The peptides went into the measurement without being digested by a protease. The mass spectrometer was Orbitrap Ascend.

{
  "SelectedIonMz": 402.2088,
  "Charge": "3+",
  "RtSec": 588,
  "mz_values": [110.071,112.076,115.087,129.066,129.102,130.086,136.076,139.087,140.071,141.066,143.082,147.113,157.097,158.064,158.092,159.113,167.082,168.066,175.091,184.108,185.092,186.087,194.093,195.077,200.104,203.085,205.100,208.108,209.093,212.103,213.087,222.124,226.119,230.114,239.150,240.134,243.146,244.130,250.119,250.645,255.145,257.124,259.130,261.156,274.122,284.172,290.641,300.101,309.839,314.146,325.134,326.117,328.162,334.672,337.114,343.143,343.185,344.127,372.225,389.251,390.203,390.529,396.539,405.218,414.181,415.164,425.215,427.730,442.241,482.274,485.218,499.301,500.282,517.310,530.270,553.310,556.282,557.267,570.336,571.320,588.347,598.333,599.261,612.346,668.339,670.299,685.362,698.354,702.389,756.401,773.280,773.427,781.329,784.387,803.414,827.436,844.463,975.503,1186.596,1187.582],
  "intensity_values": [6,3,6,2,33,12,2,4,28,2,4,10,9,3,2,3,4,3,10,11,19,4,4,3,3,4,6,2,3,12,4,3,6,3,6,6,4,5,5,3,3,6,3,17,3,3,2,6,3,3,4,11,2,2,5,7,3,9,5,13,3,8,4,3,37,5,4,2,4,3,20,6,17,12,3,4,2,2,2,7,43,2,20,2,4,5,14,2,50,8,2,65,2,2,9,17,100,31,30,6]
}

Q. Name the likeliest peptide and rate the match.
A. QTMAANAQKNK - 99%

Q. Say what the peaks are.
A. 115.087 internal-AA-CO; 129.102 y1-H2O; 130.086 y1-NH3; 143.082 internal-AA; 147.113 y1; 158.092 internal-AN-CO; 175.091 internal-MA-CO; 186.087 internal-AN; 200.104 internal-AQ; 203.085 internal-MA; 212.103 b2-H2O; 213.087 b2-NH3; 230.114 b2; 243.146 y2-H2O; 244.130 y2-NH3; 250.645 y4-NH3++; 257.124 internal-AAN; 261.156 y2; 274.122 internal-MAA; 314.146 internal-NAQ; 328.162 internal-AANA; 343.143 b3-H2O; 343.185 y6-NH3++; 344.127 b3-NH3; 372.225 y3-NH3; 389.251 y3; 414.181 b4-H2O; 415.164 b4-NH3; 442.241 internal-NAQK; 485.218 b5-H2O; 499.301 y4-H2O; 500.282 y4-NH3; 517.310 y4; 530.270 y10-NH3++; 571.320 y5-NH3; 588.347 y5; 599.261 b6-H2O; 670.299 b7-H2O; 685.362 y6-NH3; 702.389 y6; 756.401 y7-NH3; 773.427 y7; 827.436 y8-NH3; 844.463 y8; 975.503 y9

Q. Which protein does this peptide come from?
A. UMP-CMP kinase (CMPK1, P30085), residues 78 to 88.

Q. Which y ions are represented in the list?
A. y1, y2, y3, y4, y5, y6, y7, y8 and y9.